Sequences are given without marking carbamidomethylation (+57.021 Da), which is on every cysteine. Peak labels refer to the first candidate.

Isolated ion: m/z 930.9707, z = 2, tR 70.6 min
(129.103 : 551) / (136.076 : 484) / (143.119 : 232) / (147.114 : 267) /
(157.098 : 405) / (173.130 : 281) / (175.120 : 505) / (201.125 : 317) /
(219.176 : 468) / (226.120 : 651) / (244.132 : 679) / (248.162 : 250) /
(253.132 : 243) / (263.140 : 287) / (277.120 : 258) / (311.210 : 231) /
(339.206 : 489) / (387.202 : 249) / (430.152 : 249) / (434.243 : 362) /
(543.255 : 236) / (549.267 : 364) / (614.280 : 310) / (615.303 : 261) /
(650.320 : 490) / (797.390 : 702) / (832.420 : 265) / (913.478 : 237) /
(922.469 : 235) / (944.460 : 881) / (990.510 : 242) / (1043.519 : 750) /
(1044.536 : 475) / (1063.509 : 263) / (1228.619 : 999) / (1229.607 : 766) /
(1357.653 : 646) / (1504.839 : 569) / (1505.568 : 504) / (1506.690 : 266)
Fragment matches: 147.114 -> y1, 248.162 -> y2, 434.243 -> y3, 549.267 -> y4, 650.320 -> y5, 797.390 -> y6, 944.460 -> y7, 1043.519 -> y8, 1228.619 -> y10, 1357.653 -> y11, 157.098 -> b2, 244.132 -> b3, 226.120 -> b3-H2O, 339.206 -> b4-H2O, 129.103 -> a2, 173.130 -> internal SL-CO, 201.125 -> internal SL, 277.120 -> internal FE
ID: GVSLFEGQVFFTDWTK
Match confidence: firm
Calculated monoisotopic mass: 1859.9094 Da
Error: +9.4 ppm
Bonds covered: 12 of 15
Protein's organism: Homo sapiens
Observed mass: 1859.927 Da

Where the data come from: The biological source of the sample is Homo sapiens. Sample conditions: material: kidney biopsy, formalin-fixed paraffin-embedded; clinical group: focal segmental glomerulosclerosis (children). Enzymatic digestion was performed using trypsin. For these measurements the instrument was Q Exactive HF and fragmentation was done by HCD.